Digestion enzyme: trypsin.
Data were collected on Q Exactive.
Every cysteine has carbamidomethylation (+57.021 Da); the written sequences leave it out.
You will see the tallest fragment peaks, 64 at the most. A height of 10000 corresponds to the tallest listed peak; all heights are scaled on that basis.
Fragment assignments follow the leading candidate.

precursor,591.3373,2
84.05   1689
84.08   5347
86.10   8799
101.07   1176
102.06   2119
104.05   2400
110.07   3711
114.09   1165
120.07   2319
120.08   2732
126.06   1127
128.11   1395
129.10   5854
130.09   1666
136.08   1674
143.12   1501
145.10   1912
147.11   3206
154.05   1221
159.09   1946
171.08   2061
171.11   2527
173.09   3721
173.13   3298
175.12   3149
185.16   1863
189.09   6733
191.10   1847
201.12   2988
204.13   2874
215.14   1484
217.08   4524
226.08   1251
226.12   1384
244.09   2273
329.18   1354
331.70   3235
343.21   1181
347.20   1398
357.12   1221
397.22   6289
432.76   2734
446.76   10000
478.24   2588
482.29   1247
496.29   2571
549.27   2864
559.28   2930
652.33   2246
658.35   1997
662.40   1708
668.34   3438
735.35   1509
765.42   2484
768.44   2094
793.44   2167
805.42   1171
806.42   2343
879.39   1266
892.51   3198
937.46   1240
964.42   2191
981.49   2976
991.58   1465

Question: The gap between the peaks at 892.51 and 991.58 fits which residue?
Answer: The spacing of 99.07 matches valine (V), whose residue mass is 99.07.

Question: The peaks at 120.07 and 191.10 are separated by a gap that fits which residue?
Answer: The residue mass of alanine (A) is 71.04, which matches the gap of 71.03.

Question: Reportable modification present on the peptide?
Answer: No, none to report.

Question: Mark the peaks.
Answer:
* 120.07 = y1 +T
* 191.10 = y2 +A
* 662.40 = b6
* 331.70 = b6++
* 793.44 = b7 +M
* 397.22 = b7++
* 892.51 = b8 +V
* 446.76 = b8++
* 991.58 = b9 +V
* 496.29 = b9++
* 102.06 = y1-H2O
* 173.09 = y2-H2O
* 84.08 = imm(K-NH3)
* 104.05 = imm(M)
* 110.07 = imm(H)

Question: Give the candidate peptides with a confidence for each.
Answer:
#1 KPTVHVMVVAT - 0.95

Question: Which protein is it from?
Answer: Ribonuclease J (F7D13_06335, A0ABX6EFY8, Methylocystis rosea), residues 546 to 556 (shared; other genes: 1).

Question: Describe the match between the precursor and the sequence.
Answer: Theoretical m/z 591.3392; mass error -3.2 ppm.

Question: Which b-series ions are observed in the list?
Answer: b6, b7, b8 and b9.